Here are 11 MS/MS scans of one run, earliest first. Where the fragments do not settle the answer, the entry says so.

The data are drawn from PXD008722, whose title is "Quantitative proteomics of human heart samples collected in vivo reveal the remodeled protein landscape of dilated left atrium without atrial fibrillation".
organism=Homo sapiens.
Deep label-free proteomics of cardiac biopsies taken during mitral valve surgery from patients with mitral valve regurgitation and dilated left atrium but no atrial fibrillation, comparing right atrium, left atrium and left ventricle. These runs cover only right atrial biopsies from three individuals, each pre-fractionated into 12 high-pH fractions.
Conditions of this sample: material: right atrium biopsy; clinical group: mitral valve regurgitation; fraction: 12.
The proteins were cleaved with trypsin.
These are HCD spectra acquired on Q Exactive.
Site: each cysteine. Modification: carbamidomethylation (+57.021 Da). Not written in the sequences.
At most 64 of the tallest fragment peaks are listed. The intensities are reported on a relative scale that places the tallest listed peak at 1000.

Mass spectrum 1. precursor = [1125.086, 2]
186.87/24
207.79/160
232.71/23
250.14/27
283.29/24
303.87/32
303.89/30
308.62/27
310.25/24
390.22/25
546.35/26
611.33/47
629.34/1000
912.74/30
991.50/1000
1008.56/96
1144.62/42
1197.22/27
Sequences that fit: no reliable match
Precursor neutral mass: 2248.157 Da

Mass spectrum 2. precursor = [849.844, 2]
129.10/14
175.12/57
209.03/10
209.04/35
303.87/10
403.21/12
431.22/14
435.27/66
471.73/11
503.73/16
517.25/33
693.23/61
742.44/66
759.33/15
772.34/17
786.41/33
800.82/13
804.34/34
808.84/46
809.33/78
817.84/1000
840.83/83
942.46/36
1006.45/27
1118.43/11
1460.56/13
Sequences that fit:
- KCCEDGM[+15.9949]RENPMR, probability 0.90
Modifications: oxidation on M7
Precursor neutral mass: 1697.673 Da
Annotated peaks:
129.10/14 [?]
175.12/57 [y1]
209.03/10 [?]
209.04/35 [?]
303.87/10 [?]
403.21/12 [y3]
431.22/14 [?]
435.27/66 [?]
471.73/11 [y8-CH4SO^2]
503.73/16 [y8^2]
517.25/33 [y4]
693.23/61 [b5]
742.44/66 [?]
759.33/15 [?]
772.34/17 [?]
786.41/33 [?]
800.82/13 [?]
804.34/34 [?]
808.84/46 [?]
809.33/78 [?]
817.84/1000 [precursor-CH4SO^2]
840.83/83 [precursor-H2O^2]
942.46/36 [y8-CH4SO]
1006.45/27 [y8]
1118.43/11 [b9-CH4SO]
1460.56/13 [b12-CH4SO]

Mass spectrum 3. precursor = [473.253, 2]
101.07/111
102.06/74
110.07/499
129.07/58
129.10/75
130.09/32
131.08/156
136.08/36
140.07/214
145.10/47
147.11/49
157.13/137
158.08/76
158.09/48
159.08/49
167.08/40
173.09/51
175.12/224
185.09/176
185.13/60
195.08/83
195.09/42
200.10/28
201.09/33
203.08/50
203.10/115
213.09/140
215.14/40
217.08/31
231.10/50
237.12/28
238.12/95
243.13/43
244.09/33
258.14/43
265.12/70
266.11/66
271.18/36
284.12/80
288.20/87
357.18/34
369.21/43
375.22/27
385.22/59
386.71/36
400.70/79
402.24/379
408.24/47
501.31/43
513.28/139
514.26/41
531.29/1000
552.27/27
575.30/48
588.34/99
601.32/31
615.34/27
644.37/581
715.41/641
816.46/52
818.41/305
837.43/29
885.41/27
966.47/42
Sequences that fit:
- ETALENIR, probability 0.99
Modifications: none
Precursor neutral mass: 944.491 Da
Annotated peaks:
101.07/111 [?]
102.06/74 [a1]
110.07/499 [?]
129.07/58 [?]
129.10/75 [?]
130.09/32 [?]
131.08/156 [?]
136.08/36 [?]
140.07/214 [?]
145.10/47 [int TA-CO]
147.11/49 [?]
157.13/137 [int AL-CO]
158.08/76 [?]
158.09/48 [y1-NH3]
159.08/49 [?]
167.08/40 [?]
173.09/51 [int TA]
175.12/224 [y1]
185.09/176 [?]
185.13/60 [int AL]
195.08/83 [?]
195.09/42 [?]
200.10/28 [?]
201.09/33 [?]
203.08/50 [?]
203.10/115 [a2]
213.09/140 [b2-H2O]
215.14/40 [int LE-CO]
217.08/31 [?]
231.10/50 [b2]
237.12/28 [?]
238.12/95 [?]
243.13/43 [int LE]
244.09/33 [int EN]
258.14/43 [?]
265.12/70 [?]
266.11/66 [?]
271.18/36 [y2-NH3]
284.12/80 [b3-H2O]
288.20/87 [y2]
357.18/34 [int LEN]
369.21/43 [?]
375.22/27 [?]
385.22/59 [y3-NH3]
386.71/36 [?]
400.70/79 [?]
402.24/379 [y3]
408.24/47 [?]
501.31/43 [?]
513.28/139 [y4-H2O]
514.26/41 [y4-NH3]
531.29/1000 [y4]
552.27/27 [?]
575.30/48 [?]
588.34/99 [?]
601.32/31 [?]
615.34/27 [?]
644.37/581 [y5]
715.41/641 [y6]
816.46/52 [y7]
818.41/305 [?]
837.43/29 [?]
885.41/27 [?]
966.47/42 [?]
Likely co-fragmented peptide: SAVGHEYVAEVEK [z=3] - y1 147.11, b2 159.08, b3 258.14, y3 375.22, y5 575.30, y7 837.43, y8 966.47

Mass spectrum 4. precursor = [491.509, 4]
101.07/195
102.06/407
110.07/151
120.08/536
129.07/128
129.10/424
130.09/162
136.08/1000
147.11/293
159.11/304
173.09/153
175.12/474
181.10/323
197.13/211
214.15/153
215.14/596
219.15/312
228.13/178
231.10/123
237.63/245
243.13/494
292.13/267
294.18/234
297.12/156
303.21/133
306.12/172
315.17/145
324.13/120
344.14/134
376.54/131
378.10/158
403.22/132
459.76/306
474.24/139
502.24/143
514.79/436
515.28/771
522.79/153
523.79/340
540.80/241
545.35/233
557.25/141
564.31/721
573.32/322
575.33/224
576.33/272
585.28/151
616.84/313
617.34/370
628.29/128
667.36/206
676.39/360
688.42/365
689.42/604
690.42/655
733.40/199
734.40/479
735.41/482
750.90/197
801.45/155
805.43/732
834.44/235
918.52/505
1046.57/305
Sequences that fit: not identified
Precursor neutral mass: 1962.007 Da

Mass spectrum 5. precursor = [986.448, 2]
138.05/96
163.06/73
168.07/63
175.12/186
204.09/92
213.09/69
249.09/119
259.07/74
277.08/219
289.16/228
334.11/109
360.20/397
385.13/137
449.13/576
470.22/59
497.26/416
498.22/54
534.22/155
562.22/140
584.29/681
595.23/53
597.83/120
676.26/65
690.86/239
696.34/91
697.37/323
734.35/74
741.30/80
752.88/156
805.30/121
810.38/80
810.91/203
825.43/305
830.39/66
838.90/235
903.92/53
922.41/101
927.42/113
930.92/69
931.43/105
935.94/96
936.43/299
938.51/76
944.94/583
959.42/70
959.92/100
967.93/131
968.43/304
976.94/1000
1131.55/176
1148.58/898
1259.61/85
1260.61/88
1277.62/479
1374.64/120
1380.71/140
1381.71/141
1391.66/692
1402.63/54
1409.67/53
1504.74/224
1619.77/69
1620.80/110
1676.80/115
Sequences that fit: unassigned
Precursor neutral mass: 1970.881 Da

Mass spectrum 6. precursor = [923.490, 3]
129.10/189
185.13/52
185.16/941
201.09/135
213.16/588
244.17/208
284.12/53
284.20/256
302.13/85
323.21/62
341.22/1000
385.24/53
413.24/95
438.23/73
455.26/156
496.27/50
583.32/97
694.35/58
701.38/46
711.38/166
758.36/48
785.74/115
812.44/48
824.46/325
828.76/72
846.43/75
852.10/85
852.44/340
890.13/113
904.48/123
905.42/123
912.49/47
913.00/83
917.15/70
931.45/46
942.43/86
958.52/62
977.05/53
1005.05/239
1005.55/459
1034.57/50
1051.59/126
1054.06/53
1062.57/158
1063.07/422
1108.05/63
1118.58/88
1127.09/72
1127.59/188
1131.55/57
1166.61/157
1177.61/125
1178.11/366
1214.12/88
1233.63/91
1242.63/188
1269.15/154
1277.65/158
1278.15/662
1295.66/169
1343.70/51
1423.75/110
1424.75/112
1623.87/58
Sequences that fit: none found
Precursor neutral mass: 2767.448 Da

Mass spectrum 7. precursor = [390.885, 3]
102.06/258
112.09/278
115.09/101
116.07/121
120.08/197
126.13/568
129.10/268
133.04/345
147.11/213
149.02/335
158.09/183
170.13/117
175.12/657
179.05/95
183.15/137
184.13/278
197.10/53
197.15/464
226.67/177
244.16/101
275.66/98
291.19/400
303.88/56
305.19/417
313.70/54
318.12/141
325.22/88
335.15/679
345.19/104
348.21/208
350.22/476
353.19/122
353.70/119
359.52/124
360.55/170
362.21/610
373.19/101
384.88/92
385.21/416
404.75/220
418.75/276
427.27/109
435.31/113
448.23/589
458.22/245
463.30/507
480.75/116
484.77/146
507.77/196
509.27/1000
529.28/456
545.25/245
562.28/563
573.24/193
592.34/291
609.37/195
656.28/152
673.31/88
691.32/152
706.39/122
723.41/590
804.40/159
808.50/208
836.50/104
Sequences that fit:
- VRPLQELCR, probability 0.35
- something unlisted, probability 0.65
Precursor neutral mass: 1169.633 Da
Annotated peaks:
102.06/258 [imm. E]
112.09/278 [imm. R-NH3]
115.09/101 [?]
116.07/121 [?]
120.08/197 [b2-NH3^2]
126.13/568 [?]
129.10/268 [?]
133.04/345 [imm. C(cam)]
147.11/213 [?]
149.02/335 [?]
158.09/183 [y1-NH3]
170.13/117 [?]
175.12/657 [y1]
179.05/95 [?]
183.15/137 [?]
184.13/278 [?]
197.10/53 [?]
197.15/464 [?]
226.67/177 [?]
244.16/101 [?]
275.66/98 [?]
291.19/400 [?]
303.88/56 [?]
305.19/417 [?]
313.70/54 [?]
318.12/141 [y2-NH3]
325.22/88 [?]
335.15/679 [y2]
345.19/104 [?]
348.21/208 [?]
350.22/476 [?]
353.19/122 [?]
353.70/119 [b6-NH3^2]
359.52/124 [?]
360.55/170 [?]
362.21/610 [b6^2]
373.19/101 [?]
384.88/92 [precursor-H2O^3]
385.21/416 [precursor-NH3^3]
404.75/220 [?]
418.75/276 [b7^2]
427.27/109 [?]
435.31/113 [?]
448.23/589 [y3]
458.22/245 [?]
463.30/507 [?]
480.75/116 [?]
484.77/146 [?]
507.77/196 [?]
509.27/1000 [?]
529.28/456 [?]
545.25/245 [?]
562.28/563 [?]
573.24/193 [?]
592.34/291 [?]
609.37/195 [?]
656.28/152 [?]
673.31/88 [?]
691.32/152 [?]
706.39/122 [b6-NH3]
723.41/590 [b6]
804.40/159 [?]
808.50/208 [a7]
836.50/104 [b7]

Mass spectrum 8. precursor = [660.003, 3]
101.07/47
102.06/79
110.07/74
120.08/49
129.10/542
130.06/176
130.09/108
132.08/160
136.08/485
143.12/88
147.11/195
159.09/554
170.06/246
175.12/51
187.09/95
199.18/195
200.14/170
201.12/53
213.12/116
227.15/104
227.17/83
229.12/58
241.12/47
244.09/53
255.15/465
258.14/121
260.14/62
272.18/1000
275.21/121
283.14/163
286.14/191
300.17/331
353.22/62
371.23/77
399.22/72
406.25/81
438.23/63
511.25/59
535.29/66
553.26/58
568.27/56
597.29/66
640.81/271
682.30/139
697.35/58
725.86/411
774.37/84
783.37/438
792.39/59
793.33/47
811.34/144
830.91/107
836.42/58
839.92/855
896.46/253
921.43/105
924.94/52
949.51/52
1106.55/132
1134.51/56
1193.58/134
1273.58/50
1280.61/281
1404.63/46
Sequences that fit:
- WLLDGISSGKEQEEMKK, probability 0.99
Modifications: none
Precursor neutral mass: 1976.987 Da
Annotated peaks:
101.07/47 [imm. Q]
102.06/79 [imm. E]
110.07/74 [?]
120.08/49 [?]
129.10/542 [y1-H2O]
130.06/176 [?]
130.09/108 [y1-NH3]
132.08/160 [?]
136.08/485 [?]
143.12/88 [?]
147.11/195 [y1]
159.09/554 [imm. W]
170.06/246 [?]
175.12/51 [?]
187.09/95 [?]
199.18/195 [int LL-CO]
200.14/170 [?]
201.12/53 [int IS]
213.12/116 [?]
227.15/104 [?]
227.17/83 [int LL]
229.12/58 [int LD]
241.12/47 [?]
244.09/53 [?]
255.15/465 [?]
258.14/121 [int KE]
260.14/62 [int MK]
272.18/1000 [a2]
275.21/121 [y2]
283.14/163 [?]
286.14/191 [int LDG]
300.17/331 [b2]
353.22/62 [?]
371.23/77 [?]
399.22/72 [int LLDG]
406.25/81 [y3]
438.23/63 [?]
511.25/59 [?]
535.29/66 [y4]
553.26/58 [?]
568.27/56 [?]
597.29/66 [y10^2]
640.81/271 [y11^2]
682.30/139 [?]
697.35/58 [y12^2]
725.86/411 [y13^2]
774.37/84 [?]
783.37/438 [y14^2]
792.39/59 [y6]
793.33/47 [?]
811.34/144 [?]
830.91/107 [y15-H2O^2]
836.42/58 [?]
839.92/855 [y15^2]
896.46/253 [y16^2]
921.43/105 [y7]
924.94/52 [?]
949.51/52 [?]
1106.55/132 [y9]
1134.51/56 [?]
1193.58/134 [y10]
1273.58/50 [?]
1280.61/281 [y11]
1404.63/46 [?]

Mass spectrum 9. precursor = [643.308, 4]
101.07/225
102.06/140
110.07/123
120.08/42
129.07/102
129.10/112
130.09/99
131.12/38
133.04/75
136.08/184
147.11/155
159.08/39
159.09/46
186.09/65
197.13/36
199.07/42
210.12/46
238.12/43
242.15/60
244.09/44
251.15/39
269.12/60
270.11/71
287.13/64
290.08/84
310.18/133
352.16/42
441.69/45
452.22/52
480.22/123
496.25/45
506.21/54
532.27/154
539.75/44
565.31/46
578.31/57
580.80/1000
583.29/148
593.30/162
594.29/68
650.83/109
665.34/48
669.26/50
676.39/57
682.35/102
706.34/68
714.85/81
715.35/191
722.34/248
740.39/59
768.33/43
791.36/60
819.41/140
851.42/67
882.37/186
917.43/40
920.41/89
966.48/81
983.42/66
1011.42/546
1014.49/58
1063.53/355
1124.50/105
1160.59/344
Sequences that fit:
- GADVHLECELQGTPPFHVSWYK, probability 0.99
Modifications: only the fixed ones
Precursor neutral mass: 2569.203 Da
Annotated peaks:
101.07/225 [a2]
102.06/140 [imm. E]
110.07/123 [imm. H]
120.08/42 [imm. F]
129.07/102 [b2]
129.10/112 [y1-H2O]
130.09/99 [y1-NH3]
131.12/38 [?]
133.04/75 [imm. C(cam)]
136.08/184 [imm. Y]
147.11/155 [y1]
159.08/39 [int GT]
159.09/46 [imm. W]
186.09/65 [int QG]
197.13/36 [?]
199.07/42 [?]
210.12/46 [?]
238.12/43 [?]
242.15/60 [int LQ]
244.09/44 [b3]
251.15/39 [int HL]
269.12/60 [int QGT-H2O]
270.11/71 [?]
287.13/64 [int QGT]
290.08/84 [int EC]
310.18/133 [y2]
352.16/42 [int DVH]
441.69/45 [b8^2]
452.22/52 [a5]
480.22/123 [b5]
496.25/45 [y3]
506.21/54 [b9^2]
532.27/154 [y8^2]
539.75/44 [?]
565.31/46 [a6]
578.31/57 [int PPFHV]
580.80/1000 [y9^2]
583.29/148 [y4]
593.30/162 [b6]
594.29/68 [?]
650.83/109 [y11-H2O^2]
665.34/48 [int PPFHVS]
669.26/50 [?]
676.39/57 [?]
682.35/102 [y5]
706.34/68 [?]
714.85/81 [y12-H2O^2]
715.35/191 [y12-NH3^2]
722.34/248 [b7]
740.39/59 [?]
768.33/43 [?]
791.36/60 [?]
819.41/140 [y6]
851.42/67 [?]
882.37/186 [b8]
917.43/40 [?]
920.41/89 [?]
966.48/81 [y7]
983.42/66 [a9]
1011.42/546 [b9]
1014.49/58 [?]
1063.53/355 [y8]
1124.50/105 [b10]
1160.59/344 [y9]

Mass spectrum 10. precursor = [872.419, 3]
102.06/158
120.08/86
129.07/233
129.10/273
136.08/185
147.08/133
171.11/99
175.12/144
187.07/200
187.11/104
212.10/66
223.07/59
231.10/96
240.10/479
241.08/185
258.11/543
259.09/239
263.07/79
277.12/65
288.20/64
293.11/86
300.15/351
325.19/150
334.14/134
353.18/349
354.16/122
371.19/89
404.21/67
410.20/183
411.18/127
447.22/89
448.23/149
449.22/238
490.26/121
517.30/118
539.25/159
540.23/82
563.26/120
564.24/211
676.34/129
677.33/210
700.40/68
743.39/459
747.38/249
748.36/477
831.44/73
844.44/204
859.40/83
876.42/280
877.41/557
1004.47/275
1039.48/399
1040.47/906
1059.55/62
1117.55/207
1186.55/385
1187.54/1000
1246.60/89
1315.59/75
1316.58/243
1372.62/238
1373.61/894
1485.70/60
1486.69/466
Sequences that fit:
- DVKFPLMLDM[+15.9949]YELCTPELQEK, probability 0.98
Modifications: oxidation on M10
Precursor neutral mass: 2614.235 Da
Annotated peaks:
102.06/158 [imm. E]
120.08/86 [imm. F]
129.07/233 [?]
129.10/273 [y1-H2O]
136.08/185 [imm. Y]
147.08/133 [?]
171.11/99 [?]
175.12/144 [?]
187.07/200 [?]
187.11/104 [a2]
212.10/66 [?]
223.07/59 [?]
231.10/96 [?]
240.10/479 [?]
241.08/185 [?]
258.11/543 [?]
259.09/239 [?]
263.07/79 [?]
277.12/65 [?]
288.20/64 [?]
293.11/86 [?]
300.15/351 [?]
325.19/150 [b3-H2O]
334.14/134 [?]
353.18/349 [?]
354.16/122 [?]
371.19/89 [?]
404.21/67 [y3]
410.20/183 [?]
411.18/127 [?]
447.22/89 [?]
448.23/149 [?]
449.22/238 [?]
490.26/121 [b4]
517.30/118 [y4]
539.25/159 [?]
540.23/82 [?]
563.26/120 [?]
564.24/211 [?]
676.34/129 [?]
677.33/210 [?]
700.40/68 [b6]
743.39/459 [y6]
747.38/249 [?]
748.36/477 [?]
831.44/73 [b7]
844.44/204 [y7]
859.40/83 [?]
876.42/280 [?]
877.41/557 [b14-H2O^2]
1004.47/275 [y8]
1039.48/399 [?]
1040.47/906 [?]
1059.55/62 [b9]
1117.55/207 [y9]
1186.55/385 [?]
1187.54/1000 [?]
1246.60/89 [y10]
1315.59/75 [?]
1316.58/243 [?]
1372.62/238 [?]
1373.61/894 [?]
1485.70/60 [?]
1486.69/466 [?]
Likely co-fragmented peptide: EQLGEFYEALDCLR [z=2] - y1 175.12, b2 258.11, y2 288.20, b3 371.19, y3 448.23, y4 563.26, y5 676.34, y6 747.38, y7 876.42, y8 1039.48, y9 1186.55, y10 1315.59, y11 1372.62, y12 1485.70

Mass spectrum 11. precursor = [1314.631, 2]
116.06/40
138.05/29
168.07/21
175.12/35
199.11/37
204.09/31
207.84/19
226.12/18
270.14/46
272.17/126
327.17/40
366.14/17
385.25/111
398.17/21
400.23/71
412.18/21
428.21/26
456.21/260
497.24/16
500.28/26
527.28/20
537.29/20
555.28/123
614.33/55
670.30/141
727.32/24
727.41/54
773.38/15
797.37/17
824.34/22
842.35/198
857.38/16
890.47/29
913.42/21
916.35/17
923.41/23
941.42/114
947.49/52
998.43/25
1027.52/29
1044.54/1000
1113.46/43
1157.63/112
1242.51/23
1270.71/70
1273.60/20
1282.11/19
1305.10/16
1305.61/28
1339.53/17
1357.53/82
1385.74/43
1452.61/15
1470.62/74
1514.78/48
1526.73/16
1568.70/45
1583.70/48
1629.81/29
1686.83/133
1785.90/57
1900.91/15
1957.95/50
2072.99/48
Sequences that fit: not identified
Precursor neutral mass: 2627.247 Da